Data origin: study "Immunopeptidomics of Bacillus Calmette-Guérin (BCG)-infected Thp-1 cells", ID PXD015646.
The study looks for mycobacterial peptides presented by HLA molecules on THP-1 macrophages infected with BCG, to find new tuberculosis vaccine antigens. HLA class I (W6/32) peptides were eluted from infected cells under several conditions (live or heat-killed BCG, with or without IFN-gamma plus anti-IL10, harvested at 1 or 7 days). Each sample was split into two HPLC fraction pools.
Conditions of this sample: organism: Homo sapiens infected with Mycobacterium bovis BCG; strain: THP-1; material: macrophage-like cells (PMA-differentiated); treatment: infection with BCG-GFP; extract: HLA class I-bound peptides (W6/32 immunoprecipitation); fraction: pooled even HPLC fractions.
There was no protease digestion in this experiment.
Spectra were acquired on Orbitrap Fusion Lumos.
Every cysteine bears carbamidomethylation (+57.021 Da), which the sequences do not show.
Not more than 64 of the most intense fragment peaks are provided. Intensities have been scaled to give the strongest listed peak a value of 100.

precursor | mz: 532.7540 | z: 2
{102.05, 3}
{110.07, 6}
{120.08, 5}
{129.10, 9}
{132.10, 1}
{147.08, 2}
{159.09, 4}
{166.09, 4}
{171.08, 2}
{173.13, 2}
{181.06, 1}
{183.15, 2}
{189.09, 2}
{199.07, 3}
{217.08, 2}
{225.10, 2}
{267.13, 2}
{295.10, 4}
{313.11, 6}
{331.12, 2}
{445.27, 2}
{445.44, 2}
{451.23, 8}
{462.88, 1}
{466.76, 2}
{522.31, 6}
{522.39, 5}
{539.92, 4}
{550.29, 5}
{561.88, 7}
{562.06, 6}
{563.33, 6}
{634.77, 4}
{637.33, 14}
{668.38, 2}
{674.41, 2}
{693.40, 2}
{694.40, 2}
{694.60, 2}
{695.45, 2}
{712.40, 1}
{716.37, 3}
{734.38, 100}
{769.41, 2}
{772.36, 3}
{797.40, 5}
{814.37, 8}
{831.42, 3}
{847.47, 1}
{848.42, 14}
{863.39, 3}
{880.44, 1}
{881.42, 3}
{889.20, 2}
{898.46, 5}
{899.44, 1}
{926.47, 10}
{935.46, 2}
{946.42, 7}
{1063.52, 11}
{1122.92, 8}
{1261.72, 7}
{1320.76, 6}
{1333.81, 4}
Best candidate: ESNPSVREF (firm, 99%)
Precursor mass error: +0.0 ppm; Explained intensity: 48%; Bonds covered: 7 of 8; Protein: Indoleamine 2,3-dioxygenase 1 (IDO1, P14902)
Fragment assignments: 734.38 = y6; 637.33 = y5; 848.42 = y7; 451.23 = y3; 313.11 = b3-18; 550.29 = y4; 120.08 = immonium F; 166.09 = y1; 102.05 = a1; 199.07 = b2-18; 716.37 = y6-18; 331.12 = b3; 935.46 = y8; 217.08 = b2; 189.09 = a2